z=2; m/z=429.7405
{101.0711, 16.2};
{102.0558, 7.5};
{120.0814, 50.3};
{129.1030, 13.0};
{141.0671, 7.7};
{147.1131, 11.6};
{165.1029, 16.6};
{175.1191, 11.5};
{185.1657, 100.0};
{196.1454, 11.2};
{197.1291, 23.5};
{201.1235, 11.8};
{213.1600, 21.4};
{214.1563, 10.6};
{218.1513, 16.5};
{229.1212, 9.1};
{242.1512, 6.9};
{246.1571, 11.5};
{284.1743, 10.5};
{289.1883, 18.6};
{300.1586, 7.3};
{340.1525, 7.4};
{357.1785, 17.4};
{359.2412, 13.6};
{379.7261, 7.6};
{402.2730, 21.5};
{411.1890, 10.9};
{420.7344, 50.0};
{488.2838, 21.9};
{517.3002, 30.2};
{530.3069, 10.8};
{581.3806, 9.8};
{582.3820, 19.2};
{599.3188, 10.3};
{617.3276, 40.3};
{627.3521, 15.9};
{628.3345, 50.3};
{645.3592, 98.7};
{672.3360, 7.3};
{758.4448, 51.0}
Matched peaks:
- 175.1191: y1 +R
- 246.1571: y2 +A
- 359.2412: y3 +L
- 488.2838: y4 +E
- 617.3276: y5 +E
- 242.1512: b2 +LQ
- 599.3188: y5-H2O
- 300.1586: y5-H2O 2+
- 214.1563: a2
- 420.7344: p-H2O 2+
- 101.0711: immonium Q
- 102.0558: immonium E
Match: LQEELAR, low, 50%; alternatively QLEELAR, very low, 35%
More than one peptide fits the precursor and some of the fragments.
Observed mass: 857.466 Da
Probably mixed in: VLQDLAAK, 2+, precursor 429.26. Ions: y1 147.1131, b2 213.1600, y2 218.1513, y3 289.1883, y4 402.2730, y5 517.3002, y6 645.3592, y7 758.4448

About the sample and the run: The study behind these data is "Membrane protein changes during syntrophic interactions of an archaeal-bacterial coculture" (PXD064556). The study covers Nitratidesulfovibrio vulgaris str. Hildenborough and Methanococcus maripaludis S2. Protease used: trypsin. Spectra were recorded on Orbitrap Exploris 480 using HCD fragmentation.